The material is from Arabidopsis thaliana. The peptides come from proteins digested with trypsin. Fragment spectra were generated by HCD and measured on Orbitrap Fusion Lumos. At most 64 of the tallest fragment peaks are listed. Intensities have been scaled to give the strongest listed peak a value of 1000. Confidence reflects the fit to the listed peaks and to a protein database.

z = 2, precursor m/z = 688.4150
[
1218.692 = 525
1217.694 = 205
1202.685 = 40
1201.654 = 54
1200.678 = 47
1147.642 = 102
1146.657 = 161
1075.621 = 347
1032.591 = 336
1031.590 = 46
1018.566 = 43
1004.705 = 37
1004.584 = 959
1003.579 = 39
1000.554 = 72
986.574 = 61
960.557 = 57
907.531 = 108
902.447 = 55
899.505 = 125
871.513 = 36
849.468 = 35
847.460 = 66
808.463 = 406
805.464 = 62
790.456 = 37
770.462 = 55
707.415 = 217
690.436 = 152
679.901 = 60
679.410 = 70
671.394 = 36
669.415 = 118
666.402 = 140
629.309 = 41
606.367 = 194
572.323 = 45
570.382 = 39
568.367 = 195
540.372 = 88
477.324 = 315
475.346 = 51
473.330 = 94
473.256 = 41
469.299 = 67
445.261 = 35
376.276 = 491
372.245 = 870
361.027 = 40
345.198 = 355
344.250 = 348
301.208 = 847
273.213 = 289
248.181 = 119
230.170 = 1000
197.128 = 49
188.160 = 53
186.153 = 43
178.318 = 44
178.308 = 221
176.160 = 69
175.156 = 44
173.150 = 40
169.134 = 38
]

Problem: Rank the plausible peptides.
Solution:
- [TMT6plex]-AAPVTTETK[TMT6plex] - 0.99

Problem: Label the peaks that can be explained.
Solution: 230.17 cleaved tag, 1004.58 y7, 372.25 b2, 301.21 b1, 376.28 y1, 808.46 y5, 344.25 a2, 1075.62 y8, 477.32 y2, 273.21 a1, 707.42 y4, 568.37 b4, 606.37 y3, 899.51 b7, 669.42 b5, 907.53 y6, 540.37 a4, 1000.55 b8, 679.41 prec-H2O++, 469.30 b3, 986.57 y7-H2O, 679.90 prec-NH3++, 770.46 b6, 197.13 internal PV, 169.13 internal PV-CO, 790.46 y5-H2O, 871.51 a7, 445.26 y6-H2O++

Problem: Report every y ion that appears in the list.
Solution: y1, y2, y3, y4, y5, y6, y7 and y8.

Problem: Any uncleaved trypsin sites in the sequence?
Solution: Missed sites: 0.